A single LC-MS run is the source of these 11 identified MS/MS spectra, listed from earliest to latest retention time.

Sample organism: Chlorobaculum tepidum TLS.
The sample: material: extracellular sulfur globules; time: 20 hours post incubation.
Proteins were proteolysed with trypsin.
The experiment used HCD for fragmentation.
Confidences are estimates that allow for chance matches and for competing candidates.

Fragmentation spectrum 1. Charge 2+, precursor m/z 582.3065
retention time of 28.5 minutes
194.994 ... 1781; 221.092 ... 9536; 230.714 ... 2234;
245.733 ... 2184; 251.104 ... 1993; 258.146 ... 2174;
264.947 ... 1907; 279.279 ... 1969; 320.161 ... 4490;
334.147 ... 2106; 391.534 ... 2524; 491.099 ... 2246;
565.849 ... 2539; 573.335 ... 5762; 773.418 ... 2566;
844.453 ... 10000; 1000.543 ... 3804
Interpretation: YGVAQQELQK (90%)
Cleavages seen: 4 of 9 | Residues whose order the peaks leave open: Q5-K10
Ion assignments: {"y6+": 773.42, "y7+ +A": 844.45, "y9+ +GV": 1000.54, "b2+ +YG": 221.09, "b3+ +V": 320.16, "y2-NH3+": 258.15}

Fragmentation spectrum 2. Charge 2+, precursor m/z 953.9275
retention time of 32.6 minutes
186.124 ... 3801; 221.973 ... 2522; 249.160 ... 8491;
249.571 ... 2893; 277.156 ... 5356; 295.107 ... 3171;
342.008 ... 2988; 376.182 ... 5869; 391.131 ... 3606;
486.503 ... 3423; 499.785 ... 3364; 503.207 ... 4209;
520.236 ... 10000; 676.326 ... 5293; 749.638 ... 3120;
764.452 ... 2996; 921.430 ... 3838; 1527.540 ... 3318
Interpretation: IYNEM[+15.9949]ATFSSAGVSGKND (90%)
Cleavages seen: 5 of 17 | Residues whose order the peaks leave open: I1-Y2, N3-E4, M5-F8, S9-A11, G12-G15, K16-D18
Ion assignments: {"y3+ +KND": 376.18, "y7+": 676.33, "y10+ +SSA": 921.43, "b2+ +IY": 277.16, "b4+ +NE": 520.24, "b4-NH3+": 503.21, "a2+": 249.16, "GK internal": 186.12}

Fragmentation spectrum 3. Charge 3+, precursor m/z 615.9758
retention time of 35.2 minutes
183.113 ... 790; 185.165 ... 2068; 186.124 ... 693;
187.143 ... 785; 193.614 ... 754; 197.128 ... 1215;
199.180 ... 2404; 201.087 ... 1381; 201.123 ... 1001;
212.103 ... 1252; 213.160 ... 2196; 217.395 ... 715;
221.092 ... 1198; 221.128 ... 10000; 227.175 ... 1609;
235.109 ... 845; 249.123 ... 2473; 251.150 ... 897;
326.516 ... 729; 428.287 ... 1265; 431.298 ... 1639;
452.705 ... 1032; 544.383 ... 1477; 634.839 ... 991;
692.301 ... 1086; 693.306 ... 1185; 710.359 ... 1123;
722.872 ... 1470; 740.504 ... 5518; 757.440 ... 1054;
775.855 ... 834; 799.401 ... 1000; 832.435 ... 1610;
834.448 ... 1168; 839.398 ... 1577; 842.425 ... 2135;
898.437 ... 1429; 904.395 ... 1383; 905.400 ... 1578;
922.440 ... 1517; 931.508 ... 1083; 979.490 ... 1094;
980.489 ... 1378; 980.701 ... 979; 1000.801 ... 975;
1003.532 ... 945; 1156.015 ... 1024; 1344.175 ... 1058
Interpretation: TFAEEYM[+15.9949]AM[+15.9949]PVIVGKK (90%)
Cleavages seen: 5 of 15 | Residues whose order the peaks leave open: T1-F2, A3-E5, Y6-M9, P10-V11, V13-K16
Ion assignments: {"y4+": 431.30, "y5+ +I": 544.38, "y7+ +PV": 740.50, "y11++": 634.84, "y14++ +AEE": 799.40, "b2+ +TF": 249.12, "a2+": 221.13}

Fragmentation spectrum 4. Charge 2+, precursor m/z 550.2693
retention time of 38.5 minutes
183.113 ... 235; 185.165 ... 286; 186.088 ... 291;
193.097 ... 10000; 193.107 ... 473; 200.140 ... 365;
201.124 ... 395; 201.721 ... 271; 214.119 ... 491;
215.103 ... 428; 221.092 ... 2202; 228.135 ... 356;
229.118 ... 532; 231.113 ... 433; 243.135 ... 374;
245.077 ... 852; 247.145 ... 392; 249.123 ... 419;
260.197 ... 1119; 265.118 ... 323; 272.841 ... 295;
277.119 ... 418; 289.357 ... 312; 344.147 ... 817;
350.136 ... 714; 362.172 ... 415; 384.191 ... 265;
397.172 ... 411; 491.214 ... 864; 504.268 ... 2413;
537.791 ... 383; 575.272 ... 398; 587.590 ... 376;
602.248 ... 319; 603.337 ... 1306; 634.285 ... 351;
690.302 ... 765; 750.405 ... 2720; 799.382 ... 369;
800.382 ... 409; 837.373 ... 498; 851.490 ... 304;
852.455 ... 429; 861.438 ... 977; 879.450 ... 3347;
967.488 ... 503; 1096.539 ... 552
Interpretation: GYEFVDEIK (99%)
Cleavages seen: 5 of 8 | Residues whose order the peaks leave open: G1-Y2, D6-E7, I8-K9
Ion assignments: {"y2+ +IK": 260.20, "y4+ +DE": 504.27, "y5+ +V": 603.34, "y6+ +F": 750.41, "y7+ +E": 879.45, "b2+ +GY": 221.09, "b3+ +E": 350.14, "y7-H2O+": 861.44, "a2+": 193.10, "VD internal": 215.10, "EI internal": 243.14, "DE internal": 245.08, "FV internal": 247.15, "EF-CO internal": 249.12, "EF internal": 277.12, "VDE internal": 344.15, "FVD internal": 362.17, "EFVD internal": 491.21}

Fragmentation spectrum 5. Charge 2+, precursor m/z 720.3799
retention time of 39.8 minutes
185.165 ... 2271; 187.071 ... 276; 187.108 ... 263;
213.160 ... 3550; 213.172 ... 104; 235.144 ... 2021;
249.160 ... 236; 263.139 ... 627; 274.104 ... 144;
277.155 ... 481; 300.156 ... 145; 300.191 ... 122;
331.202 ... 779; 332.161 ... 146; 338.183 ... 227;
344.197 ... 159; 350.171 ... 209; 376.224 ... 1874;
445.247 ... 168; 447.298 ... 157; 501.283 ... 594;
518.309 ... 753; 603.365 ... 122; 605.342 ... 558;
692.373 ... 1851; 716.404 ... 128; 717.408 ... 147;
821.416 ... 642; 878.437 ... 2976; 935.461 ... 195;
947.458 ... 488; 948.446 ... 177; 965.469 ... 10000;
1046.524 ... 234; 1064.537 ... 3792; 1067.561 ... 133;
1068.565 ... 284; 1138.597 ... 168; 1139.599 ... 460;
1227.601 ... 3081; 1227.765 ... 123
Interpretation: VLYVSGESSPFVR (99%)
Cleavages seen: 8 of 12 | Residues whose order the peaks leave open: V1-L2, P10-R13
Ion assignments: {"y4+": 518.31, "y5+ +S": 605.34, "y6+ +S": 692.37, "y7+ +E": 821.42, "y8+ +G": 878.44, "y9+ +S": 965.47, "y10+ +V": 1064.54, "y11+ +Y": 1227.60, "b2+ +VL": 213.16, "b3+ +Y": 376.22, "y4-NH3+": 501.28, "y9-H2O+": 947.46, "y9-NH3+": 948.45, "y10-H2O+": 1046.52, "a2+": 185.17, "GE internal": 187.07, "VS internal": 187.11, "YV-CO internal": 235.14, "LY-CO internal": 249.16, "YV internal": 263.14, "SGE internal": 274.10, "LY internal": 277.16, "SPF internal": 332.16, "PFV internal": 344.20, "YVS internal": 350.17}

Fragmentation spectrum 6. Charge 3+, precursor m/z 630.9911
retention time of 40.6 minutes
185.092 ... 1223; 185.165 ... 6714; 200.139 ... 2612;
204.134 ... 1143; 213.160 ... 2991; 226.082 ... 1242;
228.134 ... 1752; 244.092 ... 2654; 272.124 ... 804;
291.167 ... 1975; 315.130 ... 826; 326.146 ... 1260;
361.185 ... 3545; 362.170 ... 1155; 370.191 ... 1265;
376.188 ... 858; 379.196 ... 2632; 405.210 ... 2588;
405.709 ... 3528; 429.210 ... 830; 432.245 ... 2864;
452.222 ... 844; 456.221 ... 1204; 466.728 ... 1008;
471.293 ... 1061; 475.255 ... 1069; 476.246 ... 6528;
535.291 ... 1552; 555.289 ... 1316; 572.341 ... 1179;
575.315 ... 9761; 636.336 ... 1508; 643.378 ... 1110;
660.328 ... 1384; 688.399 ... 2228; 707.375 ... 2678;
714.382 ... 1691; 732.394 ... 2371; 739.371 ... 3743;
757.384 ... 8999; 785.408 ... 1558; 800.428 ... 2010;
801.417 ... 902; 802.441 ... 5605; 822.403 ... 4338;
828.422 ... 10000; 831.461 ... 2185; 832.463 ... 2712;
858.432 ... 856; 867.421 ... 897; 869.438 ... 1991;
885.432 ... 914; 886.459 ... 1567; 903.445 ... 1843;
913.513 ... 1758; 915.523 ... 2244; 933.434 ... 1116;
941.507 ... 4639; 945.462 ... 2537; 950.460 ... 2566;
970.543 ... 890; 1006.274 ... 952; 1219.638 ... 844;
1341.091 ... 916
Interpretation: RPSDVTTAIQDATGM[+15.9949]ALK (99%)
Cleavages seen: 9 of 17 | Residues whose order the peaks leave open: R1-D4, G14-K18
Ion assignments: {"y5+": 535.29, "y6+ +T": 636.34, "y7+ +A": 707.38, "y8+ +D": 822.40, "y9+ +Q": 950.46, "b4+": 456.22, "b5+ +V": 555.29, "b7+ +TT": 757.38, "b7++": 379.20, "b8+ +A": 828.42, "b9+ +I": 941.51, "y5-CH4SO+": 471.29, "y6-CH4SO+": 572.34, "y7-CH4SO+": 643.38, "y9-CH4SO+": 886.46, "y9-NH3+": 933.43, "y9-H2O++": 466.73, "y13-NH3++": 660.33, "b7-H2O+": 739.37, "b7-H2O++": 370.19, "b8-H2O++": 405.71, "a8+": 800.43, "a9+": 913.51, "QDA internal": 315.13}
Probably mixed in: VLSTTSANEAINIVANSGK, charge 3, m/z 630.34; its peaks: y2+ 204.13, b2+ 213.16, y3+ 291.17, y4+ 405.21, y5+ 476.25, y6+ 575.32, y7+ 688.40, y8+ 802.44, b9+ 903.45, y9+ 915.52

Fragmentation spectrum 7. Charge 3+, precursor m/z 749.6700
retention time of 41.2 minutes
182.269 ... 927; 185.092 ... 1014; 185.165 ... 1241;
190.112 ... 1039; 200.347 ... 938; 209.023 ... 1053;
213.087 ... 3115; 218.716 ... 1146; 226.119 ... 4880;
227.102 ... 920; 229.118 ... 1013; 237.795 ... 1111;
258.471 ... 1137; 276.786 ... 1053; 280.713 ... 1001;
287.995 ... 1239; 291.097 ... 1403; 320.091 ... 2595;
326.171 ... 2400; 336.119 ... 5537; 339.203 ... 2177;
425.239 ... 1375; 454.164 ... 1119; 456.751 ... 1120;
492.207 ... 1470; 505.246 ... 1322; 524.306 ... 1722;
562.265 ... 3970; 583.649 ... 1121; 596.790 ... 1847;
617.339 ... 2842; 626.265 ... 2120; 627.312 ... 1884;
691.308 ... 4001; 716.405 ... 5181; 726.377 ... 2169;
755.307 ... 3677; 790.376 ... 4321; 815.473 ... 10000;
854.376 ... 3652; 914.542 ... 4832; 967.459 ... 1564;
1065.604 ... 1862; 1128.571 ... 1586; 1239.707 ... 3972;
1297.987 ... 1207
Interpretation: DGYIDGYGVDPQLVEGM[+15.9949]AGM[+15.9949]K (90%)
Cleavages seen: 6 of 20 | Residues whose order the peaks leave open: D1-Y3, I4-D10, P11-Q12, G16-K21
Ion assignments: {"y6+": 626.27, "y7+ +E": 755.31, "y8+ +V": 854.38, "y9+ +L": 967.46, "y11++ +PQ": 596.79, "b3+ +DGY": 336.12, "y5-CH4SO+": 505.25, "y6-CH4SO+": 562.27, "y7-CH4SO+": 691.31, "y8-CH4SO+": 790.38, "y11-CH4SO+": 1128.57}
Probably mixed in: SATPDLVVVGNAISR, charge 2, m/z 749.91; its peaks: y6+ 617.34, y7+ 716.41, y8+ 815.47, y9+ 914.54, y12+ 1239.71

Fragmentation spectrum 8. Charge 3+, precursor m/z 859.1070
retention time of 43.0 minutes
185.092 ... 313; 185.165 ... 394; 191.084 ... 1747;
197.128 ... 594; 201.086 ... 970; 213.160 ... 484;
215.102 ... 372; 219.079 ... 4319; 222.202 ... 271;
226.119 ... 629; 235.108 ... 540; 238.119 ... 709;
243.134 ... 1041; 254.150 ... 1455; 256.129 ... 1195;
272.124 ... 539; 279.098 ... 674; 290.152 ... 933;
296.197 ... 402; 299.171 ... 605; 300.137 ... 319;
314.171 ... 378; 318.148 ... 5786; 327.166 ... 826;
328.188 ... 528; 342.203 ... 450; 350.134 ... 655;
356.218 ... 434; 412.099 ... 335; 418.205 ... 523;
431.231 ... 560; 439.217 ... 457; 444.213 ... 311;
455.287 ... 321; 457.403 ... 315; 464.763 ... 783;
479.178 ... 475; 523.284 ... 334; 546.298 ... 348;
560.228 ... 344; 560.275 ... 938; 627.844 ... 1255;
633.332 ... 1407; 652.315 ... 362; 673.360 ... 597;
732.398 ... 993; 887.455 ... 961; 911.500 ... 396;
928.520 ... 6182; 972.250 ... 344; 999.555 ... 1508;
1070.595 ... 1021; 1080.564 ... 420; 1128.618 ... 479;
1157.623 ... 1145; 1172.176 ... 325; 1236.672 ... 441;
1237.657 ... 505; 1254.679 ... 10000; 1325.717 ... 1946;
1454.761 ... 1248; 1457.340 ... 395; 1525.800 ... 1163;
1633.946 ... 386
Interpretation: M[+15.9949]AVIELVDYAEAPSAAPVVSKQDR (99%)
Cleavages seen: 18 of 23 | Residues whose order the peaks leave open: M1-A2, V7-D8, P17-V18, Q22-R24
Ion assignments: {"y3+ +QDR": 418.21, "y4+ +K": 546.30, "y5+ +S": 633.33, "y6+ +V": 732.40, "y8+ +PV": 928.52, "y8++": 464.76, "y9+ +A": 999.56, "y10+ +A": 1070.60, "y11+ +S": 1157.62, "y12+ +P": 1254.68, "y12++": 627.84, "y13+ +A": 1325.72, "y14+ +E": 1454.76, "y15+ +A": 1525.80, "b2+ +M[+15.9949]A": 219.08, "b3+ +V": 318.15, "b4+ +I": 431.23, "b5+ +E": 560.28, "b6+ +L": 673.36, "b8+ +VD": 887.46, "y8-NH3+": 911.50, "y12-H2O+": 1236.67, "y12-NH3+": 1237.66, "b3-CH4SO+": 254.15, "b3-H2O+": 300.14, "a2+": 191.08, "a3+": 290.15, "PS internal": 185.09, "VI-CO internal": 185.17, "PV internal": 197.13, "AE internal": 201.09, "VI internal": 213.16, "VD internal": 215.10, "YA internal": 235.11, "APS-H2O internal": 238.12, "IE internal": 243.13, "APS internal": 256.13, "AEA internal": 272.12, "DY internal": 279.10, "PVV internal": 296.20, "APSA internal": 327.17, "LVD internal": 328.19, "VIE internal": 342.20, "DYA internal": 350.13, "IEL internal": 356.22, "VIEL internal": 455.29, "DYAE internal": 479.18, "PSAAPV internal": 523.28}

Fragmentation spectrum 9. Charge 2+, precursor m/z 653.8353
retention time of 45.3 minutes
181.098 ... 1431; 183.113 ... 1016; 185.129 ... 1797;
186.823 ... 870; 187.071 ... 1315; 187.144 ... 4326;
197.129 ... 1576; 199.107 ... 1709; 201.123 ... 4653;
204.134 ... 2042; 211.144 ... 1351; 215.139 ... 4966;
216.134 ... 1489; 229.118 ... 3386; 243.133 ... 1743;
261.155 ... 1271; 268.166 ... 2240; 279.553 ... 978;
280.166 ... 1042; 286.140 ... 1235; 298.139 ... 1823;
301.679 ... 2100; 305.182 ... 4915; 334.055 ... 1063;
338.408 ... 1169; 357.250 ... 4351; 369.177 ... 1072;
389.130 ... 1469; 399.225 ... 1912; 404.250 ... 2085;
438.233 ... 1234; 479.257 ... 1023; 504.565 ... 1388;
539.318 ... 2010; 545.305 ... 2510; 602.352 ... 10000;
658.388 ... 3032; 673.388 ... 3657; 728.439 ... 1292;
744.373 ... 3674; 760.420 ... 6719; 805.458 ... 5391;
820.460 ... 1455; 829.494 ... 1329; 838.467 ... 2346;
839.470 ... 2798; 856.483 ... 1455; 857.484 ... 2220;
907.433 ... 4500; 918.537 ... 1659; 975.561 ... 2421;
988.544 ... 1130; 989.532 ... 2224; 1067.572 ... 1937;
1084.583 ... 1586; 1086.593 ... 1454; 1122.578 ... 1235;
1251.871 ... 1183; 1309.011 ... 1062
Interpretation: DSEGLFLAEGLR (90%)
Cleavages seen: 5 of 11 | Residues whose order the peaks leave open: D1-E3, A8-R12
Ion assignments: {"y5+": 545.31, "y6+ +L": 658.39, "y7+ +F": 805.46, "y8+ +L": 918.54, "y9+ +G": 975.56, "b4+": 389.13, "y10-H2O+": 1086.59}
Probably mixed in: ELSKVEGLLDLSAPTVTGK, charge 3, m/z 653.03; its peaks: y2+ 204.13, b2+ 243.13, y3+ 305.18, y4+ 404.25, y6+ 602.35, y7+ 673.39, y8+ 760.42, b8+ 856.48, b10+ 1084.58

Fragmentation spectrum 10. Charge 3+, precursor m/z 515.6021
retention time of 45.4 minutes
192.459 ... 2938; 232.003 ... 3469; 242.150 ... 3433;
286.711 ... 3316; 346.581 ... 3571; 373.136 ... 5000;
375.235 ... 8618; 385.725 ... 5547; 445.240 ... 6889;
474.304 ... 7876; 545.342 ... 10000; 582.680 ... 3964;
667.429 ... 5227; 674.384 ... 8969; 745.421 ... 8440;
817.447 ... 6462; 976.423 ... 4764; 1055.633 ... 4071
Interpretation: GGSLNEEIAEAVLSR (90%)
Cleavages seen: 5 of 14 | Residues whose order the peaks leave open: G1-I8, L13-R15
Ion assignments: {"y3+ +LSR": 375.24, "y4+ +V": 474.30, "y5+ +A": 545.34, "y6+ +E": 674.38, "y7+ +A": 745.42, "NEE internal": 373.14}

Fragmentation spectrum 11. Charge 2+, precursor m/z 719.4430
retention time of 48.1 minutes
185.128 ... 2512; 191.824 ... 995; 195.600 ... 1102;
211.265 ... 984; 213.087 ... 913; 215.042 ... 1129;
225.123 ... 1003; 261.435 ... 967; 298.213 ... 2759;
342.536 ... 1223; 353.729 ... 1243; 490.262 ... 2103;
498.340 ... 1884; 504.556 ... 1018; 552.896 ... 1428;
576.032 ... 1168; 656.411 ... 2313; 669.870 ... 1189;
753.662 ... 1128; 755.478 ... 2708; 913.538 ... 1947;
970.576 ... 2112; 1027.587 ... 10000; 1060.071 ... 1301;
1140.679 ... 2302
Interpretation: ALLLGGSAVSAPLLR (99%)
Cleavages seen: 8 of 14 | Residues whose order the peaks leave open: A1-L2, S7-A8, S10-A11, P12-R15
Ion assignments: {"y4+": 498.34, "y6+ +SA": 656.41, "y7+ +V": 755.48, "y9+ +SA": 913.54, "y10+ +G": 970.58, "y11+ +G": 1027.59, "y12+ +L": 1140.68, "b2+ +AL": 185.13, "b3+ +L": 298.21}